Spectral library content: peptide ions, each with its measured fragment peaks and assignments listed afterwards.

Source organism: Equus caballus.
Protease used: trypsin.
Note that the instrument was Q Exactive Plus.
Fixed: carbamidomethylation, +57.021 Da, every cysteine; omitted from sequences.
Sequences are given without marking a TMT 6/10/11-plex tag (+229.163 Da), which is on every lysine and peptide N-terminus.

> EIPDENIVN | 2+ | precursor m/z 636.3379
102.055	5	E immonium
110.071	4	?
120.081	4	?
133.061	11	y1
136.075	3	?
173.149	3	?
175.119	3	?
176.159	10	?
183.149	5	?
187.107	7	?
188.159	5	?
203.102	2	?
213.087	4	?
226.082	2	?
229.167	4	?
230.170	100	cleaved tag
232.129	4	y2
294.180	11	?
314.255	2	?
315.259	54	?
331.218	2	a1
342.249	2	?
343.253	77	?
359.211	11	b1
376.276	5	?
391.243	3	?
444.303	4	a2
472.296	23	b2
473.332	8	?
490.321	5	?
587.820	3	?
588.320	5	?
684.371	11	b4
781.477	5	?
785.420	2	a5
794.422	4	?
813.417	13	b5
899.467	4	a6
927.459	26	b6
1040.546	3	b7
Match probability: 0.99

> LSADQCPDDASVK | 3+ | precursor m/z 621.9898
101.071	18	Q immonium
110.072	18	?
133.043	37	C(cam) immonium
136.076	11	?
159.092	28	?
170.060	12	?
175.119	22	?
185.092	10	internal PD-CO
200.143	12	?
213.086	19	internal PD
230.170	100	cleaved tag
248.180	17	?
255.147	26	?
272.173	31	?
328.113	41	internal PDD
343.254	14	b1
358.228	11	?
376.275	69	y1
393.232	8	?
430.288	15	b2
473.328	8	a3
475.344	28	y2
501.324	21	b3
522.276	21	?
562.375	40	y3
616.350	61	b4
633.408	19	y4
716.412	12	a5
744.408	36	b5
748.441	10	y5
813.425	13	?
814.424	18	?
863.465	11	y6
876.441	16	a6
904.438	23	b6
942.484	23	?
960.519	19	y7
1055.570	9	?
1086.578	9	?
1087.564	9	?
Match probability: 0.99

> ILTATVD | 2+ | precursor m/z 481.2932
102.055	9	?
110.072	39	?
116.071	7	?
120.081	43	?
134.045	7	y1
136.076	34	?
147.076	8	?
159.091	9	?
173.128	16	?
173.149	7	?
175.119	25	?
175.156	7	?
203.102	28	?
230.170	100	cleaved tag
233.112	10	y2
248.181	35	?
300.133	9	?
315.259	21	a1
329.237	7	?
343.254	43	b1
376.275	20	?
430.285	9	?
450.256	16	?
456.338	32	b2
458.285	8	?
505.314	10	?
520.330	16	?
539.371	8	b3-H2O
557.387	39	b3
563.300	7	?
569.328	19	?
597.321	18	?
610.411	10	b4-H2O
626.402	9	?
628.424	38	b4
633.409	6	?
685.444	8	?
711.459	40	b5-H2O
729.469	20	b5
732.390	7	?
Match probability: 0.99

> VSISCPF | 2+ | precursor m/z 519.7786
116.016	5	?
120.081	10	F immonium
133.043	24	C(cam) immonium
149.045	4	?
166.086	4	y1
167.055	8	?
176.159	6	?
208.147	4	?
217.133	7	?
230.170	42	cleaved tag
248.180	5	?
263.138	100	y2
299.061	17	?
301.243	13	a1
315.258	6	?
329.238	25	b1
343.254	16	?
344.976	4	?
376.275	20	?
398.259	6	b2-H2O
416.270	48	b2
489.358	7	?
501.359	14	a3
511.343	7	b3-H2O
523.345	5	?
529.354	31	b3
541.354	11	?
546.380	27	?
588.392	5	a4
598.375	24	b4-H2O
616.385	34	b4
633.414	5	?
640.421	5	?
685.407	9	?
730.409	6	?
748.421	30	a5
758.405	6	b5-H2O
776.416	15	b5
881.492	6	?
899.502	5	?
Match probability: 0.99